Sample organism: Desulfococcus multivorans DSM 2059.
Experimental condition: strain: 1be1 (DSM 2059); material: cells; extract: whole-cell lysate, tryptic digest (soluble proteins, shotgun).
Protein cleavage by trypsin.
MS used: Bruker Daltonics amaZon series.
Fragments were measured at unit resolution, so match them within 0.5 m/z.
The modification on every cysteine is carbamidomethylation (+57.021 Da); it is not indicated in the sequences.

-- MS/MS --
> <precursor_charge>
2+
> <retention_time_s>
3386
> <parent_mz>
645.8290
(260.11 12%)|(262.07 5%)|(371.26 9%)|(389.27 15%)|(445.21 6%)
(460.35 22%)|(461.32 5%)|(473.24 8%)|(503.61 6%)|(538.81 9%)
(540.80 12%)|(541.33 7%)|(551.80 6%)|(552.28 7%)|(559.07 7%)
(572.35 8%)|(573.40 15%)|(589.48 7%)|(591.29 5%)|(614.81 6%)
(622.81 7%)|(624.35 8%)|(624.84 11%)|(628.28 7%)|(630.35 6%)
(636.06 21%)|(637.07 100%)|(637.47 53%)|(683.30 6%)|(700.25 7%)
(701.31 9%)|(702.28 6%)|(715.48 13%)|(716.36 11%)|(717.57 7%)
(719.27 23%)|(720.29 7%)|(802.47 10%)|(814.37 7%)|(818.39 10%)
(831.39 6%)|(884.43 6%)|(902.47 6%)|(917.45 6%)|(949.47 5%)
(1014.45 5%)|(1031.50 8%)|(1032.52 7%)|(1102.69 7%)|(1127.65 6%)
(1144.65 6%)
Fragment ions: 389.27 [y(3)], 460.35 [y(4)], 573.40 [y(5)], 715.48 [y(7)], 802.47 [y(8)], 1102.69 [y(11)], 551.80 [y(11)^2], 260.11 [b(3)], 831.39 [b(9)], 902.47 [b(10)], 1144.65 [b(12)], 371.26 [y(3)-H2O], 630.35 [b(7)-NH3], 700.25 [b(8)-H2O], 701.31 [b(8)-NH3], 814.37 [b(9)-NH3], 884.43 [b(10)-H2O], 1127.65 [b(12)-NH3], 1031.50 [b(11) or y(10)], 637.07 [parent-H2O^2]
ID: TSADNSAALAEIK [99%]
Modified residues: none
Backbone bonds with an ion: 8 of 12
From protein: Cytidylate kinase-like family (dsmv_0235, S7TQA3)
Protein's organism: Desulfococcus multivorans
Order not shown by the fragments: T1-S2, D4-N5, E11-I12